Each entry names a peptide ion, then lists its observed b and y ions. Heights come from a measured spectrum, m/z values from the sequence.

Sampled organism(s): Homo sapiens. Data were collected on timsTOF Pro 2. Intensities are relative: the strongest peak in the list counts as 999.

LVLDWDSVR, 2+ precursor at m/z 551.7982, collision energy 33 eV
213.160 330 b_2
361.219 313 y_3
441.271 156 b_4
476.246 246 y_4
627.350 240 b_5
662.326 493 y_5
777.353 759 y_6
829.409 190 b_7
890.437 999 y_7
989.505 346 y_8

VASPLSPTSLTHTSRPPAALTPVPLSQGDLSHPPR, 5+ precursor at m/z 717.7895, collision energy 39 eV
258.145 53 b_3
369.224 999 y_3
503.757 455 y_9++
506.283 322 y_4
547.273 714 y_10++
593.315 407 y_5
603.815 360 y_11++
652.341 354 y_12++
706.399 312 y_6
821.426 190 y_7
840.446 227 b_9
865.465 396 b_17++
878.448 518 y_8
892.986 608 y_17++
1006.506 196 y_9
1025.558 433 y_20++
1043.568 412 b_21++
1093.538 206 y_10
1303.675 280 y_12

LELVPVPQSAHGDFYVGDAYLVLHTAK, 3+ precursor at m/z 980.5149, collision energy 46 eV
243.134 808 b_2
356.218 639 b_3
455.286 448 b_4
456.257 448 y_4
552.339 366 b_5
651.408 328 b_6
781.493 431 y_7
856.438 55 y_15++
876.951 300 b_16++
944.556 169 y_8
988.997 55 y_18++
1034.588 180 b_10
1145.069 322 y_21++
1187.642 186 y_11
1243.129 999 y_23++
1286.710 393 y_12
1292.663 202 y_24++
1361.697 268 b_25++

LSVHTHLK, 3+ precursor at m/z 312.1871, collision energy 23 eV
260.197 910 y_2
318.185 755 y_5++
338.182 410 b_6++
367.719 535 y_6++
397.256 577 y_3
411.235 999 y_7++
498.303 446 y_4
635.362 892 y_5
675.357 250 b_6
734.431 464 y_6

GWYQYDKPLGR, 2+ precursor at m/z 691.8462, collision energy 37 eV
244.108 653 b_2
407.171 488 b_3
442.277 449 y_4
535.230 534 b_4
570.372 914 y_5
685.399 812 y_6
698.293 335 b_5
813.320 250 b_6
848.462 982 y_7
941.415 443 b_7
976.521 999 y_8
1139.584 443 y_9

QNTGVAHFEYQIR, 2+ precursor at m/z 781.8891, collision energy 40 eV
344.156 570 b_3
401.178 999 b_4
571.283 70 b_6
708.367 429 y_5
855.411 398 b_8
855.436 351 y_6
992.495 187 y_7
1063.532 476 y_8
1219.622 250 y_10

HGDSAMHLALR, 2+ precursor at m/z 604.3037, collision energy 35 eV
609.383 669 y_5
736.283 709 b_7
740.424 889 y_6
1013.520 370 y_9
1070.541 999 y_10

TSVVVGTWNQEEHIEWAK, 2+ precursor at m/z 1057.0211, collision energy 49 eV
288.155 255 b_3
387.224 699 b_4
404.229 901 y_3
533.272 999 y_4
644.361 360 b_7
783.415 849 y_6
912.457 158 y_7
944.484 188 b_9
1041.500 526 y_8
1169.559 390 y_9
1283.601 285 y_10
1469.681 383 y_11

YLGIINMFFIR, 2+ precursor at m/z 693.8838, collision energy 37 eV
277.155 581 b_2
334.176 629 b_3
435.271 451 y_3
447.260 283 b_4
560.344 509 b_5
582.340 298 y_4
674.387 230 b_6
713.380 202 y_5
805.428 216 b_7
827.423 999 y_6
940.507 788 y_7
952.496 298 b_8
1053.591 230 y_8
1110.613 355 y_9
1223.697 298 y_10

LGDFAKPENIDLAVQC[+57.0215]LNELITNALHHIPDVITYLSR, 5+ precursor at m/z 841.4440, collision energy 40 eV
532.293 60 y_9++
600.798 999 b_11++
632.340 377 b_6
851.499 351 y_7
858.436 470 b_8
874.976 675 y_15++
972.479 165 b_9
982.042 450 y_17++
1063.578 291 y_9
1160.126 509 y_20++
1176.662 318 y_10
1216.668 708 y_21++
1296.684 417 y_22++